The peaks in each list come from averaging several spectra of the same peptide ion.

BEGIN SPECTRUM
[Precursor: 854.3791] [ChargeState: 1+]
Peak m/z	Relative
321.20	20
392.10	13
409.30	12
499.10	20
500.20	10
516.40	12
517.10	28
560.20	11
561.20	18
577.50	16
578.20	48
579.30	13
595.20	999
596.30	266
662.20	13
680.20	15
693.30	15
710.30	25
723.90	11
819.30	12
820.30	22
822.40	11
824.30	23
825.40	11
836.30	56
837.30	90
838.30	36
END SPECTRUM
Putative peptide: SGDWAYR
Conf.: 99%
Modifications: none
Calculated monoisotopic mass: 853.3719 Da
Share of listed intensity explained: 80%
Bond coverage: 3 of 6
Source protein: Glutaminase 1 (glsA1, P77454)
Protein positions: 247-253
Order taken from the database: S1-G2, W4-A5, Y6-R7
Assigned peaks:
- 517.10: b5
- 595.20: y4
- 596.30: y4 M+1
- 710.30: y5
- 836.30: parent-H2O
- 837.30: parent-NH3

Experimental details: Species: Escherichia coli. Fragmentation was done with CID. Fragments were measured at unit resolution, so match them within 0.5 m/z.